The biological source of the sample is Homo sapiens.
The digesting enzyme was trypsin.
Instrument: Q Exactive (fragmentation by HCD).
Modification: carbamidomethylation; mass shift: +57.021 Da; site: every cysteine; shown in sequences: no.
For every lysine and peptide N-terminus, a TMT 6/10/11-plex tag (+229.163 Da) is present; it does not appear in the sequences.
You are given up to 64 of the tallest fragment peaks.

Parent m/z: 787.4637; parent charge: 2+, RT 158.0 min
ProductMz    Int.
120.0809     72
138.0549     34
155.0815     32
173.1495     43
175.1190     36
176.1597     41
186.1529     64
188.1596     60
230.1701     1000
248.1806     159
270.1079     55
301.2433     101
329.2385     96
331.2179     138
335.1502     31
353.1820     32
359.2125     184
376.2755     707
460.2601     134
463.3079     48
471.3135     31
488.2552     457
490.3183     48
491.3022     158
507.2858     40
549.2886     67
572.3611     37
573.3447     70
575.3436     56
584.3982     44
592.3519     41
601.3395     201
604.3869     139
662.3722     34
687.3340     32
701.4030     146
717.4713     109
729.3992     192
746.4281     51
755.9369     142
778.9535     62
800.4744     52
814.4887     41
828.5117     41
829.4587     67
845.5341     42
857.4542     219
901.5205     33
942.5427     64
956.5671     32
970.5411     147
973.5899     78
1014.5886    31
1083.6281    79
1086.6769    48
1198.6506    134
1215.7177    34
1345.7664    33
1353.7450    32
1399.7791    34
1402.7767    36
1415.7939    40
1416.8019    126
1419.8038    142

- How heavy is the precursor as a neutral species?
  1572.913 Da, i.e. (m/z − 1.00728) × 2.

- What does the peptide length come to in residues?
  It contains 9 residues.

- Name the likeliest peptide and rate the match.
  EEIQQLLDK 0.99

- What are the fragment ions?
  whole tag at 230.17, y1 at 376.28, b2 at 488.26, b5 at 857.45, b3 at 601.34, b4 at 729.40, b1 at 359.21, y2 at 491.30, b6 at 970.54, a4 at 701.40, y3 at 604.39, a1 at 331.22, b8 at 1198.65, a2 at 460.26, y4 at 717.47, b7 at 1083.63, y6 at 973.59, a3 at 573.34, a5 at 829.46, precursor-NH3^2 at 778.95, y7 at 1086.68, y5 at 845.53, y8 at 1215.72, y6-NH3 at 956.57
Likely co-fragmented peptide: AGLLTEQAPGDTLTAVESK [z=3] - y2 at 463.31, b3 at 471.31, b4 at 584.40, y3 at 592.35, b6 at 814.49, b7 at 942.54